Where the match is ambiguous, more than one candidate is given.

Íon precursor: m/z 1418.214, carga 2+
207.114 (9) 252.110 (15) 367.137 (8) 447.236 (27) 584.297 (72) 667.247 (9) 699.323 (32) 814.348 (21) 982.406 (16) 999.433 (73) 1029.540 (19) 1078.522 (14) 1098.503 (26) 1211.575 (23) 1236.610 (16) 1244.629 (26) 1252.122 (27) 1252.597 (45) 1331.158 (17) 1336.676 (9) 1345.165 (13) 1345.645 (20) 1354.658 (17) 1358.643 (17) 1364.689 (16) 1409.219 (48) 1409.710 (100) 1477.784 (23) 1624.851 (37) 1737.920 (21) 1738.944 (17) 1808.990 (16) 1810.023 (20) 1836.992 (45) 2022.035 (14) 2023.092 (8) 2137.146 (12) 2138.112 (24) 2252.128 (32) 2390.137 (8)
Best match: SFIPVERAESTFLFLVGQDDHNWK (firm)
Elemental formula: C131H191N33O38; Explained intensity: 75%; Backbone bonds with an ion: 13 of 23; Neutral mass: 2834.413 Da
Annotated peaks: a2+ at 207.114; HN internal at 252.110; DHN internal at 367.137; y3+ at 447.236; y4+ at 584.297; y5+ at 699.323; y6+ at 814.348; y8-NH3+ at 982.406; y8+ at 999.433; b9+ at 1029.540; y9+ at 1098.503; y10+ at 1211.575; y21++ at 1244.629; b22++ at 1252.122; b23++ at 1345.165; y11+ at 1358.643; b12+ at 1364.689; parent-H2O++ at 1409.219; parent-NH3++ at 1409.710; b13+ at 1477.784; b14+ at 1624.851; b15+ at 1737.920; a16+ at 1808.990; b16+ at 1836.992; b20+ at 2252.128

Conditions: The biological source of the sample is Homo sapiens. Enzyme: trypsin. Fragment ions were generated by HCD.